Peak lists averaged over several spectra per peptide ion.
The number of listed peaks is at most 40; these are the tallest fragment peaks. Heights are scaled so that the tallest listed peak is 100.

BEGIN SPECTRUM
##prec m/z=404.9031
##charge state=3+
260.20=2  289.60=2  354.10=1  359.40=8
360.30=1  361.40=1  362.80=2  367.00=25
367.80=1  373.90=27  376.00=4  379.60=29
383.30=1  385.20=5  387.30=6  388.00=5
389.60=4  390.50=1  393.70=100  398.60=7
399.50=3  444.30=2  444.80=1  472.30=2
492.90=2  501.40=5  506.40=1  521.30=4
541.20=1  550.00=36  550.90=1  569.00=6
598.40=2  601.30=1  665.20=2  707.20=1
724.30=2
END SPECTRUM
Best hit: NPNTGKEIVIK
Chance of being right: 0.99
Modifications: none; Formula: C53H93N15O17; Monoisotopic mass: 1211.6874 Da; Matched intensity: 59%; Bonds covered: 5 of 10; Stretches of unproven order: N3-T4, G5-I8, I10-K11
Peak assignments:
393.70: y7++
550.00: y10++
367.00: y10+++
359.40: y3
501.40: y9++
260.20: y2
724.30: b7-NH3
360.30: y3 M+1

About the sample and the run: Sample species: Escherichia coli. Ion dissociation was performed by CID. Fragments were measured at unit resolution, so match them within 0.5 m/z.